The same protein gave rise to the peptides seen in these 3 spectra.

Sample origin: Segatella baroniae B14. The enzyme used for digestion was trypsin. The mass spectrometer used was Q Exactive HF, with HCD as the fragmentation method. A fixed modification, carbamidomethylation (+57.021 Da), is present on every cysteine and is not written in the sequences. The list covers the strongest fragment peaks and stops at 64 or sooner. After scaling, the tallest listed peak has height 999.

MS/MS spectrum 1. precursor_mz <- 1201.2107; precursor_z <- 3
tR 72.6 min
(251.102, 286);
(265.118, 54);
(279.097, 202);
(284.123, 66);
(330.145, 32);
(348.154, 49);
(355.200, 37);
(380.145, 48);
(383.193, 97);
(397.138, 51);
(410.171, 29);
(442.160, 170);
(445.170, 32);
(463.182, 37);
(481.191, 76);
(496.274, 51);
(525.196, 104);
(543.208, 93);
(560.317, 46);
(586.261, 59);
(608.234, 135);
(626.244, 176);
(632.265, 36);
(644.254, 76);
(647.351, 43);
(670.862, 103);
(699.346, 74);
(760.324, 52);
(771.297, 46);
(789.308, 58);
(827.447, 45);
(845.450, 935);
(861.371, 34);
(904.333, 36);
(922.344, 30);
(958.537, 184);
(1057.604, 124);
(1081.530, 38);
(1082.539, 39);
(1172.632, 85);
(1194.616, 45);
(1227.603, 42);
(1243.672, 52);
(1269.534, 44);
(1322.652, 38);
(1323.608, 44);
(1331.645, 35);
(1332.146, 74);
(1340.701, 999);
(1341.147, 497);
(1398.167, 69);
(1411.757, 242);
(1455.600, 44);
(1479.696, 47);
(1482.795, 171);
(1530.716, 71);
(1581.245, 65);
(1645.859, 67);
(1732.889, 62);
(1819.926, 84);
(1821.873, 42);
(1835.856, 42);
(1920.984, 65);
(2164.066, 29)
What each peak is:
ion	m/z
a2	251.102
int(YT)	265.118
b2	279.097
int(PAD)	284.123
int(TYD)	380.145
int(PADV)	383.193
b3	442.160
int(TTYD)	481.191
int(PADVI)	496.274
b4-H2O	525.196
b4	543.208
y4	560.317
int(PTSHY)	586.261
b5-H2O	626.244
int(PESGFN)	632.265
b5	644.254
y5	647.351
y12^2+	670.862
int(PTSHYL)	699.346
b6-H2O	789.308
y7-H2O	827.447
y7	845.450
b7-H2O	904.333
b7	922.344
y8	958.537
y9	1057.604
y10	1172.632
y23^2+	1227.603
y11	1243.672
y25-H2O^2+	1331.645
y25-NH3^2+	1332.146
y12	1340.701
y26^2+	1398.167
y13	1411.757
y27^2+	1479.696
y14	1482.795
y15	1645.859
y16	1732.889
y17	1819.926
y18	1920.984
Interpretation: DYYTTYDPESGFNQTSSYAAPADVIPTSHYLK
Match confidence: 0.99

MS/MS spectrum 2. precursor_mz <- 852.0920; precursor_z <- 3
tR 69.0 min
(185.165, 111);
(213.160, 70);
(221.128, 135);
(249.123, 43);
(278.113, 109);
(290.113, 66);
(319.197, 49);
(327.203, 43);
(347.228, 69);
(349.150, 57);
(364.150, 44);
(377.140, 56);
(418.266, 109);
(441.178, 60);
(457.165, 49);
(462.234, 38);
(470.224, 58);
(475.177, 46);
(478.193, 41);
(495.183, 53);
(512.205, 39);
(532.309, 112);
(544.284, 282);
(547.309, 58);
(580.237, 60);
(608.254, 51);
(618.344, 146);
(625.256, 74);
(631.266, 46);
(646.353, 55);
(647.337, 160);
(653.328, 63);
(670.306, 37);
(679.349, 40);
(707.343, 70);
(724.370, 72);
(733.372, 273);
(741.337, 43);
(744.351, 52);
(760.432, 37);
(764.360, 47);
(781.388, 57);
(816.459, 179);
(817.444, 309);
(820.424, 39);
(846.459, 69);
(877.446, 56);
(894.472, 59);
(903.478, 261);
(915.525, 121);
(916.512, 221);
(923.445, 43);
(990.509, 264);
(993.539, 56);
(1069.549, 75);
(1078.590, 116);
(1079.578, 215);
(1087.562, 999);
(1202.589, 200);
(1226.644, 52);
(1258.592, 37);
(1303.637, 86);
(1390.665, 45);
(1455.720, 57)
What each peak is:
ion	m/z
a2	185.165
b2	213.160
int(YN)	278.113
int(LGVG)	327.203
y3	347.228
int(NYA)	349.150
y4	418.266
int(YNY)	441.178
int(NYAL)	462.234
int(PSGID)	470.224
y11^2+	544.284
y5	547.309
y6	618.344
b5	653.328
b6-NH3	707.343
b6	724.370
y7	733.372
y15-NH3^2+	744.351
b7-NH3	820.424
y8	846.459
b8-NH3	877.446
b8	894.472
y9	903.478
y10	990.509
b9	993.539
y11-H2O	1069.549
y11	1087.562
y12	1202.589
y13	1303.637
y14	1390.665
Interpretation: LVYNYALGVGNSTDPSGIDAEASIK
Match confidence: 0.98
Likely co-fragmented peptide: TFDNFYVGINGGVATK (2+, m/z 851.92): b2 249.123, y3 319.197, b3 364.150, b4 478.193, y6 532.309, y7 646.353, y9 816.459, y10 915.525, y11 1078.590

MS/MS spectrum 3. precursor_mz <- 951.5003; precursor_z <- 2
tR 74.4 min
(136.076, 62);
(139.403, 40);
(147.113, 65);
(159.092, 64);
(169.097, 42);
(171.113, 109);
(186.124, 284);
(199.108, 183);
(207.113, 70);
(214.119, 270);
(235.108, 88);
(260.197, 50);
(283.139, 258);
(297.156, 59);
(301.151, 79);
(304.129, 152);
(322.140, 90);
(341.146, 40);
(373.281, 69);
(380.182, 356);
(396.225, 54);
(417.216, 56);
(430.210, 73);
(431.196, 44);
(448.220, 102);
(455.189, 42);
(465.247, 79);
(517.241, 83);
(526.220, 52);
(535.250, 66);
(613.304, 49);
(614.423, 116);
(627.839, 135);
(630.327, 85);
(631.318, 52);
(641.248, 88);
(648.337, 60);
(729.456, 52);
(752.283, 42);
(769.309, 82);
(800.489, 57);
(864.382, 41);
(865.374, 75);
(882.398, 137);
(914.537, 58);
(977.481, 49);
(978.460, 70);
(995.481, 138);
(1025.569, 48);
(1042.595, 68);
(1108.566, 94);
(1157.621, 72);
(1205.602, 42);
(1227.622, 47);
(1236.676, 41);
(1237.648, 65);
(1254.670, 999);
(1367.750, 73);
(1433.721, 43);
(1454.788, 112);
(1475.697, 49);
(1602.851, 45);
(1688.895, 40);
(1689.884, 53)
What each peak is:
ion	m/z
y1	147.113
a2	186.124
int(SF-CO)	207.113
b2	214.119
int(SF)	235.108
y2	260.197
b3-H2O	283.139
b3	301.151
int(SFS-H2O)	304.129
int(SFS)	322.140
int(PDQ)	341.146
y3	373.281
b4-H2O	430.210
b4-NH3	431.196
b4	448.220
int(PDQN)	455.189
b5-H2O	517.241
b5	535.250
y5	614.423
y11^2+	627.839
b6-H2O	630.327
b6	648.337
y6	729.456
y7	800.489
y8	914.537
y9-NH3	1025.569
y9	1042.595
y10	1157.621
y11-NH3	1237.648
y11	1254.670
y12	1367.750
y13	1454.788
y15	1688.895
y15 iso1	1689.884
Interpretation: NVSFSLPDQNADQILIK
Match confidence: 0.99

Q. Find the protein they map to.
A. Uncharacterized protein (PBR_0434, D8DUF4).

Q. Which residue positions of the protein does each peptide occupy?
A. NVSFSLPDQNADQILIK (48-64), DYYTTYDPESGFNQTSSYAAPADVIPTSHYLK (175-206), LVYNYALGVGNSTDPSGIDAEASIK (323-347).

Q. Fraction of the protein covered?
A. The peptides cover 74 of the 375 residues, i.e. 20%.